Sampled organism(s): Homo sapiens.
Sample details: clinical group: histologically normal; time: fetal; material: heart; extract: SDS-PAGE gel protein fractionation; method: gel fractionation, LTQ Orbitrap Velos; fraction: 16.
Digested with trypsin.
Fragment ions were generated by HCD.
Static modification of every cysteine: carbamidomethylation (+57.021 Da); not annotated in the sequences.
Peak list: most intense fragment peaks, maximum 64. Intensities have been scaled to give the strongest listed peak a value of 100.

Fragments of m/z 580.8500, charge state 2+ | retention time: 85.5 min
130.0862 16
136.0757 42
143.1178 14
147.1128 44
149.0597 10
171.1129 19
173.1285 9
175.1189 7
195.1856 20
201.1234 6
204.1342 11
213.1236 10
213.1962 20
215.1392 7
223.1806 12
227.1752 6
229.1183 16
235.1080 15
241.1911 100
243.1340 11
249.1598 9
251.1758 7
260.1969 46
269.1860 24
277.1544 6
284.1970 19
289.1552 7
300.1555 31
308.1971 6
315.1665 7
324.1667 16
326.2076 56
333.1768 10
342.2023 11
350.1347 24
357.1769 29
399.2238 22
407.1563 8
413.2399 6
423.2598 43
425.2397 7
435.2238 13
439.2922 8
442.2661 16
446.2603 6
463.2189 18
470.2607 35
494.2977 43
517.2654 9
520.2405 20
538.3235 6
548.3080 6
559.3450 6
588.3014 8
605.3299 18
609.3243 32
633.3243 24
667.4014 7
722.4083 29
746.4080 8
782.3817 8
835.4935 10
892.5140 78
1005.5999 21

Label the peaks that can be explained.
ion	m/z
y1	147.1128
y2	260.1969
y3	423.2598
y4	494.2977
y5	609.3243
y6	722.4083
y7	835.4935
y8	892.5140
y9	1005.5999
b2	269.1860
b3	326.2076
b4	439.2922
b6	667.4014
y1-NH3	130.0862
b2-H2O	251.1758
b3-H2O	308.1971
a2	241.1911
internal LG-CO	143.1178
internal LG	171.1129
internal LD-CO	201.1234
internal LL	227.1752
internal LD	229.1183
internal AY	235.1080
internal YL-CO	249.1598
internal YL	277.1544
internal LGL	284.1970
internal LDA	300.1555
internal LLD	342.2023
internal DAY	350.1347
internal GLLD	399.2238
internal LLDA	413.2399
internal LDAY	463.2189
Imm-Y	136.0757

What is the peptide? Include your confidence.
[Acetyl]-ILGLLDAYLK (prob. 99%)

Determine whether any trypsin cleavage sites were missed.
Zero missed sites.